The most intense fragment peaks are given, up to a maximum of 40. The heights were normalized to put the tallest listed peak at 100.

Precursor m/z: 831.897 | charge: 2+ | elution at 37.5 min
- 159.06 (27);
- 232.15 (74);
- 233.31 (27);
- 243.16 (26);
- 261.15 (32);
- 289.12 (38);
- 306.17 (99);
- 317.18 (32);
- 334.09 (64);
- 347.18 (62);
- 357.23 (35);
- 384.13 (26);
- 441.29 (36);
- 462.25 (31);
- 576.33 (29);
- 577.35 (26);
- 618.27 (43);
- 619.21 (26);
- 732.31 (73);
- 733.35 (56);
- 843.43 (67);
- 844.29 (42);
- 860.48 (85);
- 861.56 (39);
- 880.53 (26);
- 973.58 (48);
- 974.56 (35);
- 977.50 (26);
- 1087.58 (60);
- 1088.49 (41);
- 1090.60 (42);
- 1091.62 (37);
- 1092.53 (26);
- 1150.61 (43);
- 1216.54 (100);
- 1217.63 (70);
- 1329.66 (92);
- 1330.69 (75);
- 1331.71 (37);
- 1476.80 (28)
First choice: WFLENIQNGVDDGR
Confidence in the match: 99%
Modified residues: none
Share of listed intensity explained: 61%
Cleavages seen: 11 of 13
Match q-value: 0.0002
Neutral mass: 1661.779 Da
Interpreted peaks:
- 159.06 (27) unknown;
- 232.15 (74) y2;
- 233.31 (27) unknown;
- 243.16 (26) unknown;
- 261.15 (32) unknown;
- 289.12 (38) unknown;
- 306.17 (99) a2;
- 317.18 (32) unknown;
- 334.09 (64) b2;
- 347.18 (62) y3;
- 357.23 (35) unknown;
- 384.13 (26) unknown;
- 441.29 (36) unknown;
- 462.25 (31) y4;
- 576.33 (29) b4;
- 577.35 (26) unknown;
- 618.27 (43) y6;
- 619.21 (26) unknown;
- 732.31 (73) y7;
- 733.35 (56) unknown;
- 843.43 (67) unknown;
- 844.29 (42) unknown;
- 860.48 (85) y8;
- 861.56 (39) y8 isotope;
- 880.53 (26) unknown;
- 973.58 (48) y9;
- 974.56 (35) y9 isotope;
- 977.50 (26) unknown;
- 1087.58 (60) y10;
- 1088.49 (41) y10 isotope;
- 1090.60 (42) unknown;
- 1091.62 (37) unknown;
- 1092.53 (26) unknown;
- 1150.61 (43) unknown;
- 1216.54 (100) y11;
- 1217.63 (70) y11 isotope;
- 1329.66 (92) y12;
- 1330.69 (75) y12 isotope;
- 1331.71 (37) unknown;
- 1476.80 (28) y13

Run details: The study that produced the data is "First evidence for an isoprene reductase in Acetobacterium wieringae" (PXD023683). The sample: organism: enrichment culture (Acetobacterium wieringae and Comamonas sp.); material: cells; medium: H2/bicarbonate minimal medium; treatment: no isoprene; time: 10 days. Digested with trypsin. Peptides were fragmented with HCD and the spectra were recorded on Orbitrap Fusion Lumos. Low-resolution MS/MS; allow 0.5 m/z on fragment masses.